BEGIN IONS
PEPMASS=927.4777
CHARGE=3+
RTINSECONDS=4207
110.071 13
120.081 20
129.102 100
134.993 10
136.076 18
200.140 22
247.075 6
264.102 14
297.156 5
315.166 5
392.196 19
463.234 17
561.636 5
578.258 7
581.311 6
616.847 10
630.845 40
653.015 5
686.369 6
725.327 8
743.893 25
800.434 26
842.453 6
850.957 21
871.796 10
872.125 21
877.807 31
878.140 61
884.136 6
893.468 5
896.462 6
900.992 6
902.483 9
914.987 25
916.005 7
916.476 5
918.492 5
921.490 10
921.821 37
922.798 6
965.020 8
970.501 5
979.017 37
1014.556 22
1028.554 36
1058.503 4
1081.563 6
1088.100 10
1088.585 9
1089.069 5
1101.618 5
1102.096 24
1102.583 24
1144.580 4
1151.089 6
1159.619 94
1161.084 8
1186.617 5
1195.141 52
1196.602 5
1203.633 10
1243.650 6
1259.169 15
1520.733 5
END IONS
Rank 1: RGSQQYRALTVPELTQQVFDAKNM
Est. probability: 99%
Alternative assignments: n/a
Modifications: none | Calculated monoisotopic mass: 2779.4075 Da | Error: +1.3 ppm | Intensity explained: 40% | Protein: Tubulin beta chain (TUBB, P07437) | Residues: 276-299 | Neutral mass: 2779.411 Da | Residues whose order the peaks leave open: R1-T10, P12-E13, N23-M24
Marked peaks: 630.845 -> b11²⁺ | 979.017 -> b17²⁺ | 1028.554 -> b18²⁺ | 800.434 -> b14²⁺ | 743.893 -> b13²⁺ | 914.987 -> b16²⁺ | 1102.096 -> b19²⁺ | 200.140 -> int. AK | 850.957 -> b15²⁺ | 120.081 -> imm F | 392.196 -> y3 | 136.076 -> imm Y | 463.234 -> y4 | 1259.169 -> b22²⁺ | 264.102 -> y2 | 725.327 -> y6 | 578.258 -> y5 | 1151.089 -> b20-NH3²⁺ | 581.311 -> b10²⁺ | 1243.650 -> b11-NH3 | 247.075 -> y2-NH3 | 842.453 -> b15-NH3²⁺ | 315.166 -> int. DAK | 1186.617 -> b21-NH3²⁺ | 1520.733 -> y13 | 970.501 -> b17-NH3²⁺ | 1144.580 -> b10-NH3

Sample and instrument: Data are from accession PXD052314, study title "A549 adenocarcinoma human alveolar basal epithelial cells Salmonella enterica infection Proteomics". The study covers Escherichia coli and Homo sapiens. Sample details: strain: A549; material: cells. No protease was used to prepare these peptides. Run on Orbitrap Exploris 480, fragmented with HCD.